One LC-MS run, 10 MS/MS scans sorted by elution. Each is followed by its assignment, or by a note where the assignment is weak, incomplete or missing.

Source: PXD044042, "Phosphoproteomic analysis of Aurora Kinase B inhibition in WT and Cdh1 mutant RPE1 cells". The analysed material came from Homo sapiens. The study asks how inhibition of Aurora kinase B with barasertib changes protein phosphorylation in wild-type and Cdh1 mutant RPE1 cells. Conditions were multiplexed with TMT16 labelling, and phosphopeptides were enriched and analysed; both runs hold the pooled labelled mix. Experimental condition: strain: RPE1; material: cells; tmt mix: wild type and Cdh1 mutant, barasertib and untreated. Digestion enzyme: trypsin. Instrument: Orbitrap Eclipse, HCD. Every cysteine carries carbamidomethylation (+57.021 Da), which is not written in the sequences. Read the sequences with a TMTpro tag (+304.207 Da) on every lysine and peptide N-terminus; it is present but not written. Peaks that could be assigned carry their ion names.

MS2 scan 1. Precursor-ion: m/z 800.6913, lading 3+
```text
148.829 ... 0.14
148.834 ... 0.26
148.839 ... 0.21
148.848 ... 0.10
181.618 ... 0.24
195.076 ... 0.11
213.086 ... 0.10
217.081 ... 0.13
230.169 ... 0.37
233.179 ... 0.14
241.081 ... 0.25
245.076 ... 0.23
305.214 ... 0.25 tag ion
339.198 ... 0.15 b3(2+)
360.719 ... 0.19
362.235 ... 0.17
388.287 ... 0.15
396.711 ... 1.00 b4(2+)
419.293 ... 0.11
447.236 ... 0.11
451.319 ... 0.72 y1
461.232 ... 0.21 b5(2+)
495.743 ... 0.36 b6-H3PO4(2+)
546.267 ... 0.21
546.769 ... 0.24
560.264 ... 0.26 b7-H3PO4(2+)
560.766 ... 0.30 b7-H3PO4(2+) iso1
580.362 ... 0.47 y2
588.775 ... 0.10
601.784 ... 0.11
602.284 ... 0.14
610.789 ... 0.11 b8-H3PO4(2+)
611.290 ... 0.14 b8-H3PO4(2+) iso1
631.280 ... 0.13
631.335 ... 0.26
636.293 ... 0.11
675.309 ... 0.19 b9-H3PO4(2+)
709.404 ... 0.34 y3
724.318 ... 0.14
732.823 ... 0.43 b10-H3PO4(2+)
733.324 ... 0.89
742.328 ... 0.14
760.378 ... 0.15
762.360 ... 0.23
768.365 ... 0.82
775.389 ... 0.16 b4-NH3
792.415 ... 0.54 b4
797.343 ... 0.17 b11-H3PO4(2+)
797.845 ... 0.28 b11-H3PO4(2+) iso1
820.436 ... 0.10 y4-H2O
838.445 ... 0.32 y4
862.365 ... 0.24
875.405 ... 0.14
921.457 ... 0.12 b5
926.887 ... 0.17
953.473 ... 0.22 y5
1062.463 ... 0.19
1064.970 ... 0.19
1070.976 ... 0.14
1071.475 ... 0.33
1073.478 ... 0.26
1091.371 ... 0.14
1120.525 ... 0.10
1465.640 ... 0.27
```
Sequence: RSEDES(+79.97)ETEDEEEK (0.99)
Modified residues: phosphorylation on S6 | Formula: C81[13C]14H153N20[15N]4O45P | Calculated mass: 2399.0510 Da | Backbone bonds with an ion: 8 of 13 | Order not fixed by the main ion series: R1-E3, S6-E9

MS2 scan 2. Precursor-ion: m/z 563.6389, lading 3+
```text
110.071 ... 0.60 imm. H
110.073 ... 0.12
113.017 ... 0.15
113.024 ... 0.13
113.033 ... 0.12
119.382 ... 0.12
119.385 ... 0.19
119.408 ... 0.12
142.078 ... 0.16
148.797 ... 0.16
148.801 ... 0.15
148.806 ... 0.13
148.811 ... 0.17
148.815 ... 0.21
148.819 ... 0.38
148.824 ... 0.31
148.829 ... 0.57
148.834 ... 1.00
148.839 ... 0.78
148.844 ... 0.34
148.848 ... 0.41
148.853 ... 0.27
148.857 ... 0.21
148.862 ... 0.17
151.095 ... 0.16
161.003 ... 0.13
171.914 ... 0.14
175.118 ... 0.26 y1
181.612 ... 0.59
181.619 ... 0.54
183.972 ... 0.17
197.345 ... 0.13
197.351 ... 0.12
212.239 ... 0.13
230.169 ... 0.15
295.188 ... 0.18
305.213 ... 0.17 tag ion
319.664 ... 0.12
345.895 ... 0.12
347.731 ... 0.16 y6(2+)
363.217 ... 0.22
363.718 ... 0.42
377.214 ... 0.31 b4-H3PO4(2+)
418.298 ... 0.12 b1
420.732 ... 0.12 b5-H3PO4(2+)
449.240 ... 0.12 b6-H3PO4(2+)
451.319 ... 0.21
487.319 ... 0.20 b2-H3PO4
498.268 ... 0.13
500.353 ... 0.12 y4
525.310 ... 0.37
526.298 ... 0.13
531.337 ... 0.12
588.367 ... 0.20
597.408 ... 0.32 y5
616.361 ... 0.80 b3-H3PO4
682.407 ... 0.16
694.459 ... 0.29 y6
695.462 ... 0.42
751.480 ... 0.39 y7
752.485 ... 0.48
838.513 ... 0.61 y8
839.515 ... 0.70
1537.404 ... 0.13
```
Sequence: LS(+79.97)EHSGPPIVIR (0.99)
Modified residues: phosphorylation on S2 | Formula: C66[13C]7H123N18[15N]2O23P | Calculated mass: 1687.8983 Da | Backbone bonds with an ion: 7 of 11 | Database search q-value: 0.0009 | Order not fixed by the main ion series: S2-H4, I9-I11

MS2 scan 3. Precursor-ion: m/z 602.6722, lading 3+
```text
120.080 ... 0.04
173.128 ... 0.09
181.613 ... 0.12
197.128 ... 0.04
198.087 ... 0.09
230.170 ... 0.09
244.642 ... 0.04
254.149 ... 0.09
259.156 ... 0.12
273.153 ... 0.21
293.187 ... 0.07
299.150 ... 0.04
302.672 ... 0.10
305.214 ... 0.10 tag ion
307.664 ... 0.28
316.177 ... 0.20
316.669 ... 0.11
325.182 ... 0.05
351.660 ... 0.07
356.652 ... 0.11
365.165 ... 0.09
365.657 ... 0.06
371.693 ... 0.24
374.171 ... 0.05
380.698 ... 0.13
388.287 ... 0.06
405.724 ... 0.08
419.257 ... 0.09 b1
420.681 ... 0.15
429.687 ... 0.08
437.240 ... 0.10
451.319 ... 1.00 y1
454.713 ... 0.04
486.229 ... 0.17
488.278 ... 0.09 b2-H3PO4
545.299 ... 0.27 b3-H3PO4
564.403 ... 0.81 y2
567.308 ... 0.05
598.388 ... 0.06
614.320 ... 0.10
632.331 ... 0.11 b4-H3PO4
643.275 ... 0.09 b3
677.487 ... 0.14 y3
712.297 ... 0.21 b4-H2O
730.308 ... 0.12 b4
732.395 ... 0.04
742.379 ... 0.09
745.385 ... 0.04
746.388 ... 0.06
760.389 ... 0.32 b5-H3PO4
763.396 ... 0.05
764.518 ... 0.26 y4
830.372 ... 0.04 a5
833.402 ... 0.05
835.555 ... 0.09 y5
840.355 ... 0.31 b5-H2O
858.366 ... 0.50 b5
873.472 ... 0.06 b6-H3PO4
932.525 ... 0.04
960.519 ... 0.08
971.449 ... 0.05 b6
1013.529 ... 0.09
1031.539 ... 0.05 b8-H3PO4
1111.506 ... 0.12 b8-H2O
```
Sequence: NS(+79.97)GSQLASLLK (0.99)
Modified residues: phosphorylation on S2 | Formula: C63[13C]14H135N16[15N]4O26P | Calculated mass: 1804.9945 Da | Backbone bonds with an ion: 9 of 10 | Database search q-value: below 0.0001 | Order not fixed by the main ion series: S2-G3

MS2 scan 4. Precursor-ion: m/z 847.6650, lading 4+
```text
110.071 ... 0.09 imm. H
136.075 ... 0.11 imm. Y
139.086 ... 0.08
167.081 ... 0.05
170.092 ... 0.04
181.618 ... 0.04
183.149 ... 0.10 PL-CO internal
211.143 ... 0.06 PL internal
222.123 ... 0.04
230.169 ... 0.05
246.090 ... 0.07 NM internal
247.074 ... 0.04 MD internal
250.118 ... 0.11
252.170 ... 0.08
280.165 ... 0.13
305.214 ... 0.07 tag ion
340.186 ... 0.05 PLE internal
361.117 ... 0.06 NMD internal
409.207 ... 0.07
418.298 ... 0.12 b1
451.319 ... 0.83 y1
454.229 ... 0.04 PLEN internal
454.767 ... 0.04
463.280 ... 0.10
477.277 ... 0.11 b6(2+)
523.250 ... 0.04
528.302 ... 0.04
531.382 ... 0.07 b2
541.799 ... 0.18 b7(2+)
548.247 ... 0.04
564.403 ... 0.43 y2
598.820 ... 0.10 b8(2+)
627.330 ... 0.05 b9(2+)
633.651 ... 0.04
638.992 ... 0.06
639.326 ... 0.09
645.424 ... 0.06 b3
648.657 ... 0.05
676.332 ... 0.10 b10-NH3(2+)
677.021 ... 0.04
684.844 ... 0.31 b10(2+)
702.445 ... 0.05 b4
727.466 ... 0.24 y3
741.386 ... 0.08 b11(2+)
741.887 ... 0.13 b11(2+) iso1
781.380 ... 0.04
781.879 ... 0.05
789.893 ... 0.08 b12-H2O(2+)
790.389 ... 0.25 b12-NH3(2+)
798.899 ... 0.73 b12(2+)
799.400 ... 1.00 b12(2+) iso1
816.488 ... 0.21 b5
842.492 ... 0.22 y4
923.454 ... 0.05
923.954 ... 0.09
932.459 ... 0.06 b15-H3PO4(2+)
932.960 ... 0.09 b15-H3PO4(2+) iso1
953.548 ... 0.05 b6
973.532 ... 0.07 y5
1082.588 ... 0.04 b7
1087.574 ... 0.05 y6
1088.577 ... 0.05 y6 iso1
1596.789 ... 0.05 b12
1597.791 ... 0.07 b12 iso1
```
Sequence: LLNGNHENGDLDPTS(+79.97)PLENMDYIK (0.90); or LLNGNHENGDLDPT(+79.97)SPLENMDYIK (0.10)
Modified residues: phosphorylation on S15 | Formula: C131[13C]14H230N33[15N]4O51PS | Calculated mass: 3386.6351 Da | Backbone bonds with an ion: 18 of 23 | Order not fixed by the main ion series: P13-E18

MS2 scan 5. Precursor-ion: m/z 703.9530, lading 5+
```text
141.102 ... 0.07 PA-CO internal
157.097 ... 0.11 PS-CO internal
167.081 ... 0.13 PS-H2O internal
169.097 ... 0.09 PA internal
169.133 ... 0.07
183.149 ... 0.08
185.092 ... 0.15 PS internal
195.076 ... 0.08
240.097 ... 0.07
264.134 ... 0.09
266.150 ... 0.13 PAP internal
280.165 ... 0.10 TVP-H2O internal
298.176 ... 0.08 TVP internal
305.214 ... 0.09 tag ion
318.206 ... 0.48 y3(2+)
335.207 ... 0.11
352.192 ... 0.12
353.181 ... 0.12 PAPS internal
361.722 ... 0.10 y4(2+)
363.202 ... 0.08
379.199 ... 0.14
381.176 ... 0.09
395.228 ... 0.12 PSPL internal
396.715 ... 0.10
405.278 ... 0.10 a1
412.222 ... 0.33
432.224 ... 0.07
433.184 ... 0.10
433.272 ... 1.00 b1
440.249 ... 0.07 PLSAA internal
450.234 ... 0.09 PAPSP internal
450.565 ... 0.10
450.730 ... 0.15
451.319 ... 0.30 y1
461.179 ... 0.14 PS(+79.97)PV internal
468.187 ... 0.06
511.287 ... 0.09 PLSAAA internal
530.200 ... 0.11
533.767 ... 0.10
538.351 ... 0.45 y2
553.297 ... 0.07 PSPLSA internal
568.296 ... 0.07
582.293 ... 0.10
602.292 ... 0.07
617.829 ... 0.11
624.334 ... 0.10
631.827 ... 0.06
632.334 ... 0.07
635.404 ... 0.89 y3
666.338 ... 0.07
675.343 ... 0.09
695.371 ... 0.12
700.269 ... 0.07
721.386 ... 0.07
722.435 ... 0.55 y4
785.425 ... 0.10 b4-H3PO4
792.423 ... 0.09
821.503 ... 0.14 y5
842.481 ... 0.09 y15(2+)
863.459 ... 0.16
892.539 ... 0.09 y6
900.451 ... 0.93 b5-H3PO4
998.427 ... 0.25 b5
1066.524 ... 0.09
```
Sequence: QPS(+79.97)WDPS(+79.97)PVSSTVPAPSPLSAAAVSPSK (0.75); or QPS(+79.97)WDPSPVS(+79.97)STVPAPSPLSAAAVSPSK (0.05); or QPS(+79.97)WDPSPVSS(+79.97)TVPAPSPLSAAAVSPSK (0.05)

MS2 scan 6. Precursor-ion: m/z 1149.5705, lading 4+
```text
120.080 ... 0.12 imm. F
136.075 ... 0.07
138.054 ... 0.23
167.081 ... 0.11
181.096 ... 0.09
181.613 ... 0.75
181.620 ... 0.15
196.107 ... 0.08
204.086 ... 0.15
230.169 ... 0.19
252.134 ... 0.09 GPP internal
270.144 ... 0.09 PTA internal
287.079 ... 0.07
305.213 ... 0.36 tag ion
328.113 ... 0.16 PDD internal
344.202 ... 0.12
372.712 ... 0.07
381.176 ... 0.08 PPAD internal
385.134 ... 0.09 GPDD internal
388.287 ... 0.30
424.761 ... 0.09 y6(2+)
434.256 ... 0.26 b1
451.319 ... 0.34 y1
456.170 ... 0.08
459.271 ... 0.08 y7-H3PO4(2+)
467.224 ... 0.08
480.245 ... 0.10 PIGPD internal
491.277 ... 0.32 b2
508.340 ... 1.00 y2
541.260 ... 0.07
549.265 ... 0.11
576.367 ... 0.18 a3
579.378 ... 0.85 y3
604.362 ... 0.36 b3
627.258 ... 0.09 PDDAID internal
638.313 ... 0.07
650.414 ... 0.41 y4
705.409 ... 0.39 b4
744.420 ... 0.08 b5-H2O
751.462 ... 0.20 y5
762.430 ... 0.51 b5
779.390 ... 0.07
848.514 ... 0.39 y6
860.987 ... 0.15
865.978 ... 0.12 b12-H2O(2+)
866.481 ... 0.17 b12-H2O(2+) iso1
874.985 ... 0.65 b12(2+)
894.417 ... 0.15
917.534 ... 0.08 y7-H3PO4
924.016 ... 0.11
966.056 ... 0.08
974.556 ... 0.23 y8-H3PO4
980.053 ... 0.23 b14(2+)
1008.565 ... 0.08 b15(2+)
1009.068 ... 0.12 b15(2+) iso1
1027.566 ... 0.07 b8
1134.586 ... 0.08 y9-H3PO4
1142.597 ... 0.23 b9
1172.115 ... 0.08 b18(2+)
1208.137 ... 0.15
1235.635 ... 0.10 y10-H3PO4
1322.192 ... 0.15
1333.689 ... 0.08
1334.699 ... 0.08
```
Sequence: EGITGPPADSSKPIGPDDAIDALSSDFTCGS(+79.97)PTAAGK (0.99)
Modified residues: phosphorylation on S31 | Formula: C176[13C]21H316N43[15N]6O71PS | Calculated mass: 4594.2608 Da | Backbone bonds with an ion: 17 of 36 | Order not fixed by the main ion series: P6-A8, S10-K12, P13-I14, P16-D18, A19-S31

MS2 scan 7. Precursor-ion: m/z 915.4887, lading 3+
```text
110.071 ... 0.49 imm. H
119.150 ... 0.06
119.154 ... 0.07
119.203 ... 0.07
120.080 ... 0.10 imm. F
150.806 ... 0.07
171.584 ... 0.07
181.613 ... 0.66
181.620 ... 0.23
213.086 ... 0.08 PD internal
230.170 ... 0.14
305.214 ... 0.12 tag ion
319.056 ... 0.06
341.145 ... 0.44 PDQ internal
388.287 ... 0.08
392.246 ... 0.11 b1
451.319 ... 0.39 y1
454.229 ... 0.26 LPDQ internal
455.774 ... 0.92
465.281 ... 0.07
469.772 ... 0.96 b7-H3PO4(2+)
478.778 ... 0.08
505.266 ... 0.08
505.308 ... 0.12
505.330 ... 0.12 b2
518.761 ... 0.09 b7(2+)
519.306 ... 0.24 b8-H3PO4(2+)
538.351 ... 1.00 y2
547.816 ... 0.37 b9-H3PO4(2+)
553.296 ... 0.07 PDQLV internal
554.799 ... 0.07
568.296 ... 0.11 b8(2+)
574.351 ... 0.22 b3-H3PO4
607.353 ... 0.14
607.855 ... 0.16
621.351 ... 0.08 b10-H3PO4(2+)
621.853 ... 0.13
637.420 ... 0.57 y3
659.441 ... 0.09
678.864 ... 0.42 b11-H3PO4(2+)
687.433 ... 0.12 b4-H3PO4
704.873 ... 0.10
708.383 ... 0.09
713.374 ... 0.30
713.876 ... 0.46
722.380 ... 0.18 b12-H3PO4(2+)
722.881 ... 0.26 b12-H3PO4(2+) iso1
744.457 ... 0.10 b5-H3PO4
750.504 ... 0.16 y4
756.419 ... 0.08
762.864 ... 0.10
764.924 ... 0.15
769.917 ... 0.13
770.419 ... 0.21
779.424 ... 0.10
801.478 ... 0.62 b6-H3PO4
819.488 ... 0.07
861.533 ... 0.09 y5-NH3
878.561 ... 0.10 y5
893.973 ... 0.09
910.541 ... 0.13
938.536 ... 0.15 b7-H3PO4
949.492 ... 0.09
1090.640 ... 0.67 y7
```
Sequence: SLS(+79.97)LGGHVGFDSLPDQLVSK (0.99)
Modified residues: phosphorylation on S3 | Formula: C107[13C]14H197N26[15N]4O39P | Calculated mass: 2743.4443 Da | Backbone bonds with an ion: 10 of 19 | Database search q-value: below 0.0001 | Order not fixed by the main ion series: S3-H7, G9-L13, P14-D15

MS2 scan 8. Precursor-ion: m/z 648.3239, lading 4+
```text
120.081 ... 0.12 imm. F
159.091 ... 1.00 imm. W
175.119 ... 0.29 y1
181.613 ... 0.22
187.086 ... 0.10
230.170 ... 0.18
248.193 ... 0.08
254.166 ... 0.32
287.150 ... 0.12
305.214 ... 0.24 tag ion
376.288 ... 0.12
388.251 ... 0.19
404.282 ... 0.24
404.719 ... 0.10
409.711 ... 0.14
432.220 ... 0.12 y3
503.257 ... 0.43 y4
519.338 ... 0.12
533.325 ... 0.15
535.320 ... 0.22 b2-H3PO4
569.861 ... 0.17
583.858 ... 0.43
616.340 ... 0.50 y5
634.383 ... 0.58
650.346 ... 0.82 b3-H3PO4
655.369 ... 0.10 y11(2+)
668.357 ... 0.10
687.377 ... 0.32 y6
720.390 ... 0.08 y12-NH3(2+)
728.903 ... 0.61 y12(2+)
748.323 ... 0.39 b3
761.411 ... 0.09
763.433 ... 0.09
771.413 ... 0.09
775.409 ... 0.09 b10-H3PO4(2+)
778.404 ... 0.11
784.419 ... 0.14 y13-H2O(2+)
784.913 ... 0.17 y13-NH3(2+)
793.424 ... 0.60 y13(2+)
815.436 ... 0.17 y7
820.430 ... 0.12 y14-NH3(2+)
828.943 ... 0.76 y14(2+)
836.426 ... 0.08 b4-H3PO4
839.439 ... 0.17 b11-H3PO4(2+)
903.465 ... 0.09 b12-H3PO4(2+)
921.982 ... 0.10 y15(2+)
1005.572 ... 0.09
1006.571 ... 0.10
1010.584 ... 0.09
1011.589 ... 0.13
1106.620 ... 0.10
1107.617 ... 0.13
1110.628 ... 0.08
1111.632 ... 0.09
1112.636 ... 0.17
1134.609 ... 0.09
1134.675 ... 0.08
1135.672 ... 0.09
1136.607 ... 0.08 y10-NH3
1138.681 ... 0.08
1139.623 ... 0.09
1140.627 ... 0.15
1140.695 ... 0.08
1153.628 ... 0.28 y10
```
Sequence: T(+79.97)FDWAEFRPIQQALAQER (0.99)
Modified residues: phosphorylation on T1 | Formula: C108[13C]7H174N29[15N]2O35P | Calculated mass: 2589.2702 Da | Backbone bonds with an ion: 12 of 17 | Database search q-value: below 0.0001 | Order not fixed by the main ion series: T1-D3, P9-Q11, Q16-E17

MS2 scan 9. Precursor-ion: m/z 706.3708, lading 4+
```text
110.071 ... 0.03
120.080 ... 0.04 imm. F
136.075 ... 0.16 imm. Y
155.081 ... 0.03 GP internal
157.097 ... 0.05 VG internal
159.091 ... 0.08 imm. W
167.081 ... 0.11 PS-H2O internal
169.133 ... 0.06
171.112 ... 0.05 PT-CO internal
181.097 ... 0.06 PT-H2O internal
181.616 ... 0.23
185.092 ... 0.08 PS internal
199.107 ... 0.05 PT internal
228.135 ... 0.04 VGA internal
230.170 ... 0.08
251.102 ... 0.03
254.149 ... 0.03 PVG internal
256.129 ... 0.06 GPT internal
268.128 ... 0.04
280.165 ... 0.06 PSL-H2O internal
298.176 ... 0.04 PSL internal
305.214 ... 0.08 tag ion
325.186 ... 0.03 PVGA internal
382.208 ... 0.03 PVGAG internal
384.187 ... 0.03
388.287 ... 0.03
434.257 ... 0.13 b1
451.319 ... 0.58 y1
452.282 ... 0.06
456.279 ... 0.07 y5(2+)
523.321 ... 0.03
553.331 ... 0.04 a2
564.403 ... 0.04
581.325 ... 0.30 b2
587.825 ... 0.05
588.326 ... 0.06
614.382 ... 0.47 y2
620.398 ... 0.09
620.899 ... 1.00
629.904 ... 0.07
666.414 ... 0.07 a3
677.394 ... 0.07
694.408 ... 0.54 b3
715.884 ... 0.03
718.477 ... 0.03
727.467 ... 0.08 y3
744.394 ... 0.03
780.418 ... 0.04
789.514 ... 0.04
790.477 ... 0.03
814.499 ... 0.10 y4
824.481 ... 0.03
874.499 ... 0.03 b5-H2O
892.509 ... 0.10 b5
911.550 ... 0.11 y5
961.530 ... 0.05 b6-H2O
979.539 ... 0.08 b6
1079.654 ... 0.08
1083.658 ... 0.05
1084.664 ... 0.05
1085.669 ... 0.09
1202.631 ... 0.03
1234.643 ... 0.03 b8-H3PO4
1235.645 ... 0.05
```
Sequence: EFLPTSWS(+79.97)PVGAGPTPSLYK (0.95)
Modified residues: phosphorylation on S8 | Formula: C117[13C]14H199N24[15N]4O38P | Calculated mass: 2821.4589 Da | Backbone bonds with an ion: 10 of 19 | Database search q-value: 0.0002 | Order not fixed by the main ion series: P4-T5, W7-T15

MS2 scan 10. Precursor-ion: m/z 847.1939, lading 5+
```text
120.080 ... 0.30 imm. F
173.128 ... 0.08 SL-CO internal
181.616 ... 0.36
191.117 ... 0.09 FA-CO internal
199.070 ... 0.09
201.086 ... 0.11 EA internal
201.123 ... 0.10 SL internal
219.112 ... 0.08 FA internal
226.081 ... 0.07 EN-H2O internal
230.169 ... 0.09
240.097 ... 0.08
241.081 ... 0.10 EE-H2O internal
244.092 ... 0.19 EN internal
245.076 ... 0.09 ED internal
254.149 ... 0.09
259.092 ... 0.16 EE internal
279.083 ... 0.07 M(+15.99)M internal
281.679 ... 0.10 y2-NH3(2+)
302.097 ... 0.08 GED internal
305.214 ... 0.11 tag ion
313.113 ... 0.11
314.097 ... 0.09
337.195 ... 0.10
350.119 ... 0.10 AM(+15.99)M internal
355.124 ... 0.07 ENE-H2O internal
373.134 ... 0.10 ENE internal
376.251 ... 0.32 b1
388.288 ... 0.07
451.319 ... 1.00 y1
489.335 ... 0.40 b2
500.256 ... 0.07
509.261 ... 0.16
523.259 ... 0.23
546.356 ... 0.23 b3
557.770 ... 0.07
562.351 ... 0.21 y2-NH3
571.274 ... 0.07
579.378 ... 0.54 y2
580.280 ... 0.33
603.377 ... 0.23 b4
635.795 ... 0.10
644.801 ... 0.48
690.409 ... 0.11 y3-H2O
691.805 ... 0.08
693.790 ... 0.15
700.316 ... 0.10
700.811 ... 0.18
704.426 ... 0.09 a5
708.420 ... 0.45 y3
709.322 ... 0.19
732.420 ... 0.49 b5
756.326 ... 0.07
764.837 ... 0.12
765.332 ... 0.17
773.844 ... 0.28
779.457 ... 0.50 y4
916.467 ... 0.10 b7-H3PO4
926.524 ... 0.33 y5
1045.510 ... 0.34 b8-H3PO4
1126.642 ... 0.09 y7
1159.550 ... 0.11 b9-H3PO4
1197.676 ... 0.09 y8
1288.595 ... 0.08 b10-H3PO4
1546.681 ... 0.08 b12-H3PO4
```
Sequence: ALGGEDS(+79.97)ENEEELGDEAM(+15.99)MALDQSLASLFAEQK (0.50); or ALGGEDS(+79.97)ENEEELGDEAMM(+15.99)ALDQSLASLFAEQK (0.50)